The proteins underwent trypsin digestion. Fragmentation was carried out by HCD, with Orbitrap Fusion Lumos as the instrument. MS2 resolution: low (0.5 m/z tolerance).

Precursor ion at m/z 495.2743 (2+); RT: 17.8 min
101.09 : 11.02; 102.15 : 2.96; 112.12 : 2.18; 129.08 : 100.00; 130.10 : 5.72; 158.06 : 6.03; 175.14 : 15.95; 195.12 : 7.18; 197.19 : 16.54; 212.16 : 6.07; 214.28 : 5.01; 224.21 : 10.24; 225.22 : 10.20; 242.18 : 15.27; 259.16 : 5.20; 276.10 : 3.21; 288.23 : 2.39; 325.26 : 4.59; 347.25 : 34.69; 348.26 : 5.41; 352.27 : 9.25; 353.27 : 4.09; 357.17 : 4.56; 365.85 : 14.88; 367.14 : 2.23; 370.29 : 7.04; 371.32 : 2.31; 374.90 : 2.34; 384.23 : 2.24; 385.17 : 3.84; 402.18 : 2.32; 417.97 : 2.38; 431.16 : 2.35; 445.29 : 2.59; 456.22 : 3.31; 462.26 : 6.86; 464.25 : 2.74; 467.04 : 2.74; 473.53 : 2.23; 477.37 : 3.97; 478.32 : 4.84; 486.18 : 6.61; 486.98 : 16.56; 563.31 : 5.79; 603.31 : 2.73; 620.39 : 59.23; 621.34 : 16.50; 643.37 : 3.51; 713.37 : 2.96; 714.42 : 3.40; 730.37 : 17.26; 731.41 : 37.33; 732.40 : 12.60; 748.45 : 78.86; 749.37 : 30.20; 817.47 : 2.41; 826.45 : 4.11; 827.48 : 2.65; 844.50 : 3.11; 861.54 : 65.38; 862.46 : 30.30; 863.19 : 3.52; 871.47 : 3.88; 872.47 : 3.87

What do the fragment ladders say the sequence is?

Taking the precursor at m/z 495.2743 with its charge of 2+, we get a neutral mass of 988.534 Da.

The y series is read from the C-terminus and starts from water plus a proton (19.018):
y1 175.14: +156.12 = R
y3 347.25: +172.11 = a mass that would fit A + T, or D + G
y4 462.26: +115.01 = D
y5 563.31: +101.05 = T
y6 620.39: +57.08 = G
y7 748.45: +128.06 = K/Q
y8 861.54: +113.09 = L/I
Remaining mass between the last y ion and MH+: 128.00 = K/Q

b ladder (N-terminus first), start = proton (1.007):
b2 242.18: +241.17 = a mass that would fit K/Q + L/I
b3 370.29: +128.11 = K/Q
b 643.37: +273.08 = a mass that would fit C(+57.02) + L/I, or S + W
b 714.42: +71.05 = A
Beyond the last b ion, up to the whole peptide (MH+, less water): 257.11 = a mass that would fit A + W, or C(+57.02) + P, or E + K/Q, or R + T

Joining the ladders at b 714.42 and y 175.14: 100.99 = T

Matched peptide: KLQGTDATR. Calculated mass: 988.530 Da. These steps cannot tell L from I or K from Q.

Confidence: 0.99
Marked peaks:
| m/z | ion |
|---|---|
| 101.09 | a1 |
| 175.14 | y1 |
| 214.28 | a2 |
| 224.21 | b2-H2O |
| 242.18 | b2 |
| 259.16 | y2-NH3 |
| 347.25 | y3 |
| 352.27 | b3-H2O |
| 365.85 | y7-H2O++ |
| 370.29 | b3 |
| 371.32 | b3 M+1 |
| 445.29 | y4-NH3 |
| 462.26 | y4 |
| 563.31 | y5 |
| 603.31 | y6-NH3 |
| 620.39 | y6 |
| 621.34 | y6 M+1 |
| 643.37 | b6 |
| 714.42 | b7 |
| 730.37 | y7-H2O |
| 731.41 | y7-NH3 |
| 732.40 | y7-NH3 M+1 |
| 748.45 | y7 |
| 749.37 | y7 M+1 |
| 844.50 | y8-NH3 |
| 861.54 | y8 |
| 862.46 | y8 M+1 |